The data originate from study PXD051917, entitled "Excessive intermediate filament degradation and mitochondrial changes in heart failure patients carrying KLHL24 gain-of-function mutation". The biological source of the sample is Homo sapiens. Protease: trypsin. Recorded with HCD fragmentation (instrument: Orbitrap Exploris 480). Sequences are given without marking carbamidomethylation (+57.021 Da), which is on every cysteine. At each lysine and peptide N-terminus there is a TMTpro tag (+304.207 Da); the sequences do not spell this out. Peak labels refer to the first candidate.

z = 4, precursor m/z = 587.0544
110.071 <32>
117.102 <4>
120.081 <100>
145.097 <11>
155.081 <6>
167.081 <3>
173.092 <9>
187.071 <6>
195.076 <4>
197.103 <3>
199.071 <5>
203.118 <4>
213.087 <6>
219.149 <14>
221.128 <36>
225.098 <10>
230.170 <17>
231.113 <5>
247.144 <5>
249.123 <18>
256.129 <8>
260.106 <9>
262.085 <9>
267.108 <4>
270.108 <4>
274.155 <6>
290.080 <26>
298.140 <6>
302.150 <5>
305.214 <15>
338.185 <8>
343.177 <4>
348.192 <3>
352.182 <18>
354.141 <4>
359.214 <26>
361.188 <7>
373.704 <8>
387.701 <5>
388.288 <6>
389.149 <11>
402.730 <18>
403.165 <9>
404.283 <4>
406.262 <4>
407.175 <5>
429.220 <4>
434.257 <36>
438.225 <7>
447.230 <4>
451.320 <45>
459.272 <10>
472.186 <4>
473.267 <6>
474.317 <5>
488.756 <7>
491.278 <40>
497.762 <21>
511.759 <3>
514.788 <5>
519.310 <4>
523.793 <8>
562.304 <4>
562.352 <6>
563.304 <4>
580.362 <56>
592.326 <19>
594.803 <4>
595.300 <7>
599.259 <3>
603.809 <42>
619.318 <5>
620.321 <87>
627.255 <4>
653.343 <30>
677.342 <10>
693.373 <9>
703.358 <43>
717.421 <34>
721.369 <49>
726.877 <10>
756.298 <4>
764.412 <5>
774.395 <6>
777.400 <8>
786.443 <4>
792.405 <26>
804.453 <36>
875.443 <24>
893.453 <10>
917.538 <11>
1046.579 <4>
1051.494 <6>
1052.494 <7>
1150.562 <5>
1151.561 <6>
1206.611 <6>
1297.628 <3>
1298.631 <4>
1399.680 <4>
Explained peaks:
y1 +K: 451.32
y2 +E: 580.36
y3 +H: 717.42
y3^2: 359.21
y4 +S: 804.45
y4^2: 402.73
y5 +L: 917.54
y5^2: 459.27
y6 +E: 1046.58
y6^2: 523.79
y7 +C: 1206.61
y7^2: 603.81
y8^2 +V: 653.34
y9^2 +F: 726.88
y10^2 +T: 777.40
b1 +E: 434.26
b2 +G: 491.28
b3 +E: 620.32
b4 +T: 721.37
b5 +A: 792.41
b6 +T: 893.45
y2-H2O: 562.35
y4-H2O: 786.44
y6-H2O^2: 514.79
y7-H2O^2: 594.80
y7-NH3^2: 595.30
b2-H2O: 473.27
b4-H2O: 703.36
b5-H2O: 774.40
b6-H2O: 875.44
a1: 406.26
a3: 592.33
a4: 693.37
a5: 764.41
int. TA-CO: 145.10
int. TA-H2O: 155.08
int. TA: 173.09
int. GE: 187.07
int. SH-CO: 197.10
int. FV-CO: 219.15
int. TF-CO: 221.13
int. SH: 225.10
int. TF-H2O: 231.11
int. FV: 247.14
int. TF: 249.12
int. VC: 260.11
int. CE-CO: 262.09
int. HE: 267.11
int. CE: 290.08
int. LSH: 338.19
int. TFV: 348.19
int. SHE: 354.14
int. VCE: 389.15
int. CEL: 403.17
int. FVC: 407.18
immonium H: 110.07
immonium F: 120.08
intact tag: 305.21
Candidate: EGETATFVCELSHEK (prob. 99%)
Modified residues: only the fixed ones; Molecular formula: C89[13C]14H163N21[15N]4O34S; Calculated mass: 2344.1866 Da; Error: +0.8 ppm; Bonds covered: 14 of 14; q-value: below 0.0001; Protein: Titin (TTN, Q8WZ42); Protein positions: 12514-12528; Neutral mass: 2344.188 Da; Order taken from the database: none